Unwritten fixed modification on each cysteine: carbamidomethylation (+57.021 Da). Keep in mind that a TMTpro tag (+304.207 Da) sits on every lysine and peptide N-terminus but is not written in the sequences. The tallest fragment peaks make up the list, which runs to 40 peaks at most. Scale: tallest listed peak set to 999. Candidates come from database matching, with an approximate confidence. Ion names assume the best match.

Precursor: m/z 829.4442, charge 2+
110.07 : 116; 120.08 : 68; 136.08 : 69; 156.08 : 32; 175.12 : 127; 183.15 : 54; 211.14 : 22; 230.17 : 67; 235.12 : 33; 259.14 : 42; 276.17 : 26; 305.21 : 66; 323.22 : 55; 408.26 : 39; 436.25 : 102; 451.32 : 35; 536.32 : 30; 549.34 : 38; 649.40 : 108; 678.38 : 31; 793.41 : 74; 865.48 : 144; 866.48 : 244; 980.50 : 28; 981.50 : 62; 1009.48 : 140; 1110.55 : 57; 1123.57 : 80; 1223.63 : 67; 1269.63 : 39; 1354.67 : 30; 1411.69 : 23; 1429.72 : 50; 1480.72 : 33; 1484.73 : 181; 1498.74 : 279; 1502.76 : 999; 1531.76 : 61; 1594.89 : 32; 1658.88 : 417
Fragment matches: {"175.12": "y1 +R", "276.17": "y2 +T", "536.32": "y4 +FI", "649.40": "y5 +L", "865.48": "y7 +SE", "980.50": "y8 +D", "436.25": "b1 +M", "549.34": "b2 +I", "678.38": "b3 +E", "793.41": "b4 +D", "1009.48": "b6 +SE", "1269.63": "b8 +LF", "259.14": "y2-NH3", "408.26": "a1", "120.08": "immonium F", "305.21": "whole tag"}
Peptide call: MIEDSELFITR
How sure: 0.99
Modifications: only the fixed ones; Calculated monoisotopic mass: 1656.8717 Da; Error: +1.3 ppm; Taxon: Python bivittatus; Measured neutral mass: 1656.874 Da

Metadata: Sample origin: Python bivittatus. Sample conditions: material: heart ventricle tissue; mixed: pooled feeding timepoints (TMT multiplex). Digest: trypsin. Analysis was carried out on Q Exactive HF-X. Fragment m/z values are singly charged equivalents where a charge could be assigned, and as recorded otherwise.